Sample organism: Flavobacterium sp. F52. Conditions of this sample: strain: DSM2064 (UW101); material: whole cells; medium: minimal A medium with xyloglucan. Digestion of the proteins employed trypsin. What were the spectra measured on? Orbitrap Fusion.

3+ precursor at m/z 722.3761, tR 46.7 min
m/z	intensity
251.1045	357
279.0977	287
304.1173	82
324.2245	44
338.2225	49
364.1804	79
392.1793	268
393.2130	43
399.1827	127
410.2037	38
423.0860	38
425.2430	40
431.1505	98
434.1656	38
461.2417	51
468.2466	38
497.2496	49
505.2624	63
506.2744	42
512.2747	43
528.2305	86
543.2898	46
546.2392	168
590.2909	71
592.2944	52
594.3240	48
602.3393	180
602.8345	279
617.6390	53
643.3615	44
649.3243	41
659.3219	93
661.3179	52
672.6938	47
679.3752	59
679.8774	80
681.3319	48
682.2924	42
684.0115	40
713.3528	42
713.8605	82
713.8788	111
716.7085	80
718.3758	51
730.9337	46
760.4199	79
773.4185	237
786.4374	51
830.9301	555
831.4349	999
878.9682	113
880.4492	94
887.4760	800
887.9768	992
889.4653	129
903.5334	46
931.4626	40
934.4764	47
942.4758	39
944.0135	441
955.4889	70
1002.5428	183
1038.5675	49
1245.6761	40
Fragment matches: y6 at 760.42; y7 +E at 889.47; y8 +L at 1002.54; y11^2 +LEI at 679.38; y13^2 +ST at 773.42; y14^2 +D at 830.93; y15^2 +I at 887.48; y16^2 +L at 944.01; b2 +DY at 279.10; b3 +L at 392.18; b4 +I at 505.26; y15-NH3^2 at 878.97; a2 at 251.10; a3 at 364.18; precursor-NH3^3 at 716.71; y11^2+i at 679.88; y14^2+i at 831.43; y15^2+i at 887.98
Candidate peptides:
* DYLIDSTLEILEQELDKK [probable, 90%]
Precursor error: -4.0 ppm
Bond coverage: 8 of 17
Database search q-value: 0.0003
Precursor neutral mass: 2164.106 Da
Residues whose order the peaks leave open: D1-Y2, S6-T7, L8-I10, Q13-K18